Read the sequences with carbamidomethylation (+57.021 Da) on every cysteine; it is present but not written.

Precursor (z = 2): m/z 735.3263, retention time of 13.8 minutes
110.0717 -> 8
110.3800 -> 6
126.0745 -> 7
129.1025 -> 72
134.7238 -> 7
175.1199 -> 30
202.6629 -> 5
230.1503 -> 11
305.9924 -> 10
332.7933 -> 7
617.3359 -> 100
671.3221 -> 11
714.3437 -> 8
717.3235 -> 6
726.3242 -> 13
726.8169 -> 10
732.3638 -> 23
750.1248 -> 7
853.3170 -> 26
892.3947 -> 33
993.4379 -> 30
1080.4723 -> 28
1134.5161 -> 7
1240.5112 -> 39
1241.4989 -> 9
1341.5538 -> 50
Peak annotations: 175.1199 -> y1 | 617.3359 -> y6 | 732.3638 -> y7 | 892.3947 -> y8 | 993.4379 -> y9 | 1080.4723 -> y10 | 1240.5112 -> y11 | 1341.5538 -> y12 | 230.1503 -> b2 | 853.3170 -> b7 | 726.3242 -> parent-H2O^2+ | 726.8169 -> parent-NH3^2+
Hits:
* KTCSTCN(+0.98)GTGQVR (confidence 99%)
PTMs: deamidation on N7
Calculated mass: 1468.6399 Da
Precursor mass error: -1.2 ppm
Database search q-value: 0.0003
From protein: Chaperone protein DnaJ (dnaJ, Q182E7)
Order taken from the database: G8-V12

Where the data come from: The analysed material came from Clostridioides difficile 630. Sample conditions: strain: 630; material: spores; extract: total spore proteins, urea 8 M. Proteolysis was carried out with trypsin. Fragmentation: HCD; instrument: Q Exactive HF.